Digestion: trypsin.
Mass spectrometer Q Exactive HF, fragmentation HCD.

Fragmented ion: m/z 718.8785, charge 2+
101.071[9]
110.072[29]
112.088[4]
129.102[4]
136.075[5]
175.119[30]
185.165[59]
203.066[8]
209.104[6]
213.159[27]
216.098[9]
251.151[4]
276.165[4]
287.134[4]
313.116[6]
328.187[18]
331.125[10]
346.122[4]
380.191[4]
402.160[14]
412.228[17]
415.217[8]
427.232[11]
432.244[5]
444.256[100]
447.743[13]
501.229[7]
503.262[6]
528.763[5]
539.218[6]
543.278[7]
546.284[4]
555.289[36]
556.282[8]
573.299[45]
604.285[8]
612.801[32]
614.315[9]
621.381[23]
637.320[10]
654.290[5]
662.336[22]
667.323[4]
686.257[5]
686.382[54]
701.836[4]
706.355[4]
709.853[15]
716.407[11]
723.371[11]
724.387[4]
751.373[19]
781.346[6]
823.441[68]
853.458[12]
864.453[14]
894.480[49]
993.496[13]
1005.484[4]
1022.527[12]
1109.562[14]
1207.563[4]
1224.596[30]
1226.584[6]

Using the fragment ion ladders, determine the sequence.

With m/z 718.8785 and charge 2+, the precursor has a neutral mass of 1435.742 Da.

Here is the y series, read from the C-terminus and starting from water plus a proton (19.018):
y1 175.119: +156.101 = R
y2 276.165: +101.046 = T
y4 444.256: +168.091 = a gap, perhaps A + P
y5 573.299: +129.043 = E
y6 686.382: +113.083 = L/I
y7 823.441: +137.059 = H
y8 894.480: +71.039 = A
y10 1109.562: +215.082 = a gap, perhaps N + T, or Q + S
y11 1224.596: +115.034 = D
Taking the last y ion from MH+ leaves 212.15 = a gap, perhaps L/I + V

b ladder, read from the N-terminal end, beginning with a proton (1.007):
b2 213.159: +212.152 = a gap, perhaps L/I + V
b3 328.187: +115.028 = D
b4 415.217: +87.030 = S
b5 543.278: +128.061 = Q
b6 614.315: +71.037 = A
b7 751.373: +137.058 = H
b8 864.453: +113.080 = L/I
b9 993.496: +129.043 = E

These steps get as far as [212.152]DSQAHLE[168.091]TR, leaving the gaps open. Mass does not tell L from I, so L stands for either.

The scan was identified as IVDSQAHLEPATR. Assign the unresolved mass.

The gap of 212.152 is IV, calculated 212.152.
The gap of 168.091 is PA, calculated 168.090.
The peptide's calculated mass is 1435.742 Da.

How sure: 99%
Peak annotations: [(101.07, "Q immonium"), (110.07, "H immonium"), (112.09, "R-NH3 immonium"), (175.12, "y1"), (185.17, "a2"), (203.07, "internal DS"), (209.10, "internal AH"), (213.16, "b2"), (216.10, "internal SQ"), (251.15, "internal HL"), (276.17, "y2"), (287.13, "internal SQA"), (313.12, "internal DSQ-H2O"), (328.19, "b3"), (331.13, "internal DSQ"), (380.19, "internal HLE"), (402.16, "internal DSQA"), (412.23, "y7²⁺"), (415.22, "b4"), (427.23, "y4-NH3"), (444.26, "y4"), (447.74, "y8²⁺"), (503.26, "y9-NH3²⁺"), (543.28, "b5"), (546.28, "y10-H2O²⁺"), (555.29, "y10²⁺"), (573.30, "y5"), (604.29, "y11-NH3²⁺"), (612.80, "y11²⁺"), (614.32, "b6"), (662.34, "y12²⁺"), (686.38, "y6"), (751.37, "b7"), (823.44, "y7"), (864.45, "b8"), (894.48, "y8"), (993.50, "b9"), (1109.56, "y10"), (1207.56, "y11-NH3"), (1224.60, "y11")]